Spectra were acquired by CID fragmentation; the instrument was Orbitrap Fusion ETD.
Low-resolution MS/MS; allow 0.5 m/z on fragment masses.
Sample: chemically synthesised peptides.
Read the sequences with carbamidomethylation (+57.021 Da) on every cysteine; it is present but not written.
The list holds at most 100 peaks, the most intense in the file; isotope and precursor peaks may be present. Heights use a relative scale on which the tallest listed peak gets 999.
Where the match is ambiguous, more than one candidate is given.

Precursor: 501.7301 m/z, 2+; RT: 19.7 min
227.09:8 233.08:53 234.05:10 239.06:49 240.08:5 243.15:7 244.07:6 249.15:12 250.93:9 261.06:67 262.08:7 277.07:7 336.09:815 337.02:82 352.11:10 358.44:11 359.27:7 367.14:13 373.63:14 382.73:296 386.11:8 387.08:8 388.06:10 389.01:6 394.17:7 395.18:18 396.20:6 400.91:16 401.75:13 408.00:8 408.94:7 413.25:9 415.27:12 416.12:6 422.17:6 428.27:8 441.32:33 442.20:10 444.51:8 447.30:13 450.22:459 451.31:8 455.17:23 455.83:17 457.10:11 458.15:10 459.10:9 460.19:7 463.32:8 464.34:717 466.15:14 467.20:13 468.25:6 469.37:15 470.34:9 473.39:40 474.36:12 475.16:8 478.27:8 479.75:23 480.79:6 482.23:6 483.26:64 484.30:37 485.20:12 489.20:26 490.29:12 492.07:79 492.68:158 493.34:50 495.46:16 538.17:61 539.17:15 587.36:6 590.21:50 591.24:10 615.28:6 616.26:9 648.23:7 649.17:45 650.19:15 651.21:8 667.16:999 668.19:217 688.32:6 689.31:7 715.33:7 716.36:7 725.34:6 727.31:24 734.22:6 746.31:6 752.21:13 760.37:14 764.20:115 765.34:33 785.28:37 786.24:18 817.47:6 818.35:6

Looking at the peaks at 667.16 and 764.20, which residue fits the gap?
The separation is 97.04, consistent with proline (P) at residue mass 97.05.

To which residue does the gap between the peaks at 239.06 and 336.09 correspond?
Subtraction gives 97.03, which matches the residue mass of proline (P) (97.05).

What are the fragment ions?
239.06 → y2 +YG
336.09 → y3 +P
538.17 → b5
667.16 → b6 +E
764.20 → b7 +P
382.73 → b7^2
464.34 → b8^2 +Y
233.08 → b2-H2O
649.17 → b6-H2O
492.68 → prec-H2O^2
539.17 → b5 isotope
650.19 → b6-H2O isotope
668.19 → b6 isotope
765.34 → b7 isotope

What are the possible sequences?
#1 IHTDAEPYG (0.99)

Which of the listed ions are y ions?
y2 and y3.

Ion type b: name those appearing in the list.
b5, b6, b7 and b8.